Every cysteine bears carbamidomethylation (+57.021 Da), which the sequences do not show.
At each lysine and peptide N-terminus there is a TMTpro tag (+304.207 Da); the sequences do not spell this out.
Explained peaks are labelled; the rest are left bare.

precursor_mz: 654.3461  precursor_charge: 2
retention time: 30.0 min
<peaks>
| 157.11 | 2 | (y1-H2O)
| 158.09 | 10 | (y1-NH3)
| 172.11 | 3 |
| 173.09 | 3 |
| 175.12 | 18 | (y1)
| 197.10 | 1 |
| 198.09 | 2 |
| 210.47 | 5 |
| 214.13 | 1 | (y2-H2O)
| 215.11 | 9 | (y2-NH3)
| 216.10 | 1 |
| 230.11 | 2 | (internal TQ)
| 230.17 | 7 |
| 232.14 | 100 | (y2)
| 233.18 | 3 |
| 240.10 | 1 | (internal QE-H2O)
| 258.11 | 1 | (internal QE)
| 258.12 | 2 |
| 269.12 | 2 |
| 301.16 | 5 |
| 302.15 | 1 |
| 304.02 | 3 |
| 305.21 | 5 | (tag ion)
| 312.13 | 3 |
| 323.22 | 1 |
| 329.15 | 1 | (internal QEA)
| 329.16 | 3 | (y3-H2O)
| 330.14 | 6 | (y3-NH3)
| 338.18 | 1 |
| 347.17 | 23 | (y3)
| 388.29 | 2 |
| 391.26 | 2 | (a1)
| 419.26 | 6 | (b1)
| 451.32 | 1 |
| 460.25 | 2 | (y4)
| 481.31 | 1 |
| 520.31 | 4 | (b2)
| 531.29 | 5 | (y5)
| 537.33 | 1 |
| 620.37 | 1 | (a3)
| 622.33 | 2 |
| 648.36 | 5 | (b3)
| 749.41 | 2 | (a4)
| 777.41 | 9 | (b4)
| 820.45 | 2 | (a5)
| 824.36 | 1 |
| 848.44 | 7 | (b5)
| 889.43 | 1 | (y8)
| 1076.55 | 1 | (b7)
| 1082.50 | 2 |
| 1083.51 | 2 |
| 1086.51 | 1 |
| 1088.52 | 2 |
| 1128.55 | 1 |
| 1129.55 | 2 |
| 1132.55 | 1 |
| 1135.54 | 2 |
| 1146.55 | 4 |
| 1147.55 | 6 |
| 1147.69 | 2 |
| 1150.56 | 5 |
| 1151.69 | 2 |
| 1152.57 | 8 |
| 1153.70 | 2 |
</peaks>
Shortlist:
1) NTQEAIN[Deamidated]GR (99%)
Calculated monoisotopic mass: 1306.6802 Da
Precursor mass error: -1.9 ppm
Explained intensity: 71%
Cleavages seen: 8 of 8
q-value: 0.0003
From protein: Inter alpha-trypsin inhibitor, heavy chain 4 (Itih4, F7EYF5)
Position in protein: 401-409
Species: Rattus norvegicus

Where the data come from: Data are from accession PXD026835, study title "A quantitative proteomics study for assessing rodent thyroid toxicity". Sample from Rattus norvegicus. Conditions of this sample: strain: Wistar (RjHan:WI), male; material: liver; fraction: 2. Protein digestion was performed with trypsin. Instrument: Q Exactive HF (fragmentation by HCD).